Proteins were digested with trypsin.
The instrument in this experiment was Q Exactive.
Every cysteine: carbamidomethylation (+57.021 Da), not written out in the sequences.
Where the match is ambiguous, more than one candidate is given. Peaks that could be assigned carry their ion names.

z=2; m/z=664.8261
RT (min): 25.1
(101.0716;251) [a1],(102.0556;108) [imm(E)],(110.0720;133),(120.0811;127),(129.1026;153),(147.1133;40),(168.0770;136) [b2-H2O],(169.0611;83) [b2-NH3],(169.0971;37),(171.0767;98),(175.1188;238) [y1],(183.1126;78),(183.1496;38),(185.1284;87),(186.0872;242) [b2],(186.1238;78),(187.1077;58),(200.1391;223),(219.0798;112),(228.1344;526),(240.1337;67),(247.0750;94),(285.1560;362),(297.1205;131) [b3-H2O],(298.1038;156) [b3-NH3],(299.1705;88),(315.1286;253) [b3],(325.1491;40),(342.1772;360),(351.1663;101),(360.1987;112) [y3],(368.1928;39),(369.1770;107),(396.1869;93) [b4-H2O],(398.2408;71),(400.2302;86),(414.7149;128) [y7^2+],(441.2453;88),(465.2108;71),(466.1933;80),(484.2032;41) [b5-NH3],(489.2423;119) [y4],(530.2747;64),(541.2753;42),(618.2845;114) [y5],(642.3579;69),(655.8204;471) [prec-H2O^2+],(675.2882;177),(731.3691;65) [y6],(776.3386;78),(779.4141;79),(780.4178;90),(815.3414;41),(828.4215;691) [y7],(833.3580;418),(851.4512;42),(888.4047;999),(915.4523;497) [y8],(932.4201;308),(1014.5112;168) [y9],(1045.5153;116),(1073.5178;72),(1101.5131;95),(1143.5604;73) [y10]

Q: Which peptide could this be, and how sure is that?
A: QGEVSPLEEGQR [99%]
Probable co-eluting peptide: VGQIVGTPENCR, 2+, precursor 665.33. Ions: 285.1560 = b3 | 398.2408 = b4 | 675.2882 = y5 | 776.3386 = y6 | 833.3580 = y7 | 932.4201 = y8 | 1045.5153 = y9